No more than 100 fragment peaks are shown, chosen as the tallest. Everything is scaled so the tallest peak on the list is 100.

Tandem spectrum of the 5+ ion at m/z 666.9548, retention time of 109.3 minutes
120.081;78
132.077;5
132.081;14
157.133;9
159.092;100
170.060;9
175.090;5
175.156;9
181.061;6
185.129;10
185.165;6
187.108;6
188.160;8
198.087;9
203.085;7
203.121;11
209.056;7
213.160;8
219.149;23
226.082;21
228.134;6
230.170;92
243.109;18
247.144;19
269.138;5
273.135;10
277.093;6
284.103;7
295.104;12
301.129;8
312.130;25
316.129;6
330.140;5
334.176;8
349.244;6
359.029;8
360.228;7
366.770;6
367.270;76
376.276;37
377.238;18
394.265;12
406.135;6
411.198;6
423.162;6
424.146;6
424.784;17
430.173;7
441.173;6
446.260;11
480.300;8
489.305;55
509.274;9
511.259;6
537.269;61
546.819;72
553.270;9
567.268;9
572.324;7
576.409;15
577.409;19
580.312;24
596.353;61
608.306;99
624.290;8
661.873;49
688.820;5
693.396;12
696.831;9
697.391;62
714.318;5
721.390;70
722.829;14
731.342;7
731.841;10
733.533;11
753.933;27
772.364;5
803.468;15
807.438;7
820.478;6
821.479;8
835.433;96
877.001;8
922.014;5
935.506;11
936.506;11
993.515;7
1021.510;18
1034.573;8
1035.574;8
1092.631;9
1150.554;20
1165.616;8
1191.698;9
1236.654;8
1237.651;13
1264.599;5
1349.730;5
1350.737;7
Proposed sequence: [TMT6plex]-FC[Carbamidomethyl]ALNWENQSVFVLAMVDEDK[TMT6plex]K[TMT6plex]
ID confidence: 0.99
Modified residues: a TMT 6/10/11-plex tag on the N-terminus, carbamidomethylation on C2, a TMT 6/10/11-plex tag on K21 and a TMT 6/10/11-plex tag on K22 | Bond coverage: 19 of 21 | From protein: Regucalcin (Rgn, Q64374) | Protein positions: 77-98 | Taxon: Mus musculus | Order taken from the database: Q9-V11
Labelled peaks: imm W 159.09 | b3 608.31 | b5 835.43 | intact tag 230.17 | imm F 120.08 | y2 2+ 367.27 | y5 2+ 546.82 | b4 721.39 | y8 2+ 697.39 | b2 537.27 | y6 2+ 596.35 | y4 2+ 489.31 | y7 2+ 661.87 | y1 376.28 | y9 2+ 753.93 | int(NQS-H2O) 312.13 | a3 580.31 | int(VF-CO) 219.15 | b7 1150.55 | int(VF) 247.14 | b6 1021.51 | b1 377.24 | int(NQ) 243.11 | y3 2+ 424.78 | y10 2+ 803.47 | a4 693.40 | y2 733.53 | int(AL) 185.13 | int(NW-CO) 273.14 | a2 509.27 | y5 1092.63 | int(AL-CO) 157.13 | y6 1191.70 | int(VL) 213.16 | y4-H2O 2+ 480.30 | int(NW) 301.13 | int(SVF) 334.18 | y11 2+ 877.00 | a6 993.52 | int(AM) 203.09 | a5 807.44 | int(FVL) 360.23 | int(NWE) 430.17 | int(SV) 187.11 | a1 349.24 | int(WE) 316.13 | int(VL-CO) 185.17 | int(LN) 228.13 | int(AM-CO) 175.09 | b8 1264.60 | int(NQS) 330.14

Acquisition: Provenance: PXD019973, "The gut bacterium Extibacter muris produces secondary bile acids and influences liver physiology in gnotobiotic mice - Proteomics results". Sample: Mus musculus. Experimental condition: material: liver. Proteolytic enzyme: trypsin. MS/MS acquired on Q Exactive HF.